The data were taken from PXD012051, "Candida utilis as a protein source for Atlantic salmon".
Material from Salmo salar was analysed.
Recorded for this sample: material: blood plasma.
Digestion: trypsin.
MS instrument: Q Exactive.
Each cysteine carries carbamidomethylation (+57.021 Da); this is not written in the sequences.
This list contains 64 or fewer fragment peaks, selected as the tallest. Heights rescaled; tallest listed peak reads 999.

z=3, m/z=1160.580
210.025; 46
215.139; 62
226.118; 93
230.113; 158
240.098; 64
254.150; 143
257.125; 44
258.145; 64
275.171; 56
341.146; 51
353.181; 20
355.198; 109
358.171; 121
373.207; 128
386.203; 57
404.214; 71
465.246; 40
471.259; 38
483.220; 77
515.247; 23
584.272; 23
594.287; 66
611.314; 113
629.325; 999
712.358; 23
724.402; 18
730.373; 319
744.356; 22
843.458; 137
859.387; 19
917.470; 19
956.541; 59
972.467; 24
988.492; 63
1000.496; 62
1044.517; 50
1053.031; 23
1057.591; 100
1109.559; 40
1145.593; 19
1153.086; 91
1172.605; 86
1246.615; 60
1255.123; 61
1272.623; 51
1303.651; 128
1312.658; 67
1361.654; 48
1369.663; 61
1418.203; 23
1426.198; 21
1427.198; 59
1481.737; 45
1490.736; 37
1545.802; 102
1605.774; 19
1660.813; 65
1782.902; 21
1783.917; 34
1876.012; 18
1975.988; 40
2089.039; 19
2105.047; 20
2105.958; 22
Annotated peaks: 275.171 = y2, 404.214 = y3, 730.373 = y6, 843.458 = y7, 956.541 = y8, 1057.591 = y9, 1172.605 = y10, 1303.651 = y11, 1545.802 = y13, 1660.813 = y14, 1975.988 = y17, 988.492 = y17^2, 2105.047 = y18, 1053.031 = y18^2, 1109.559 = y19^2, 1153.086 = y20^2, 1255.123 = y22^2, 1369.663 = y24^2, 373.207 = b4, 629.325 = b6, 1605.774 = b15, 1426.198 = b26^2, 258.145 = y2-NH3, 386.203 = y3-H2O, 515.247 = y4-NH3, 712.358 = y6-H2O, 1044.517 = y18-NH3^2, 1246.615 = y22-NH3^2, 1481.737 = y26-NH3^2, 254.150 = b3-H2O, 355.198 = b4-H2O, 611.314 = b6-H2O, 724.402 = b7-H2O, 215.139 = internal IT, 226.118 = internal PQ, 230.113 = internal TQ, 257.125 = internal QQ, 358.171 = internal TQQ, 471.259 = internal ITQQ, 483.220 = internal PQEQ
Top candidate: ASITQQLDNGFSLETTLDNKMDTLLTPQEQK, 0.99
Modified residues: none | Formula: C148H243N39O55S | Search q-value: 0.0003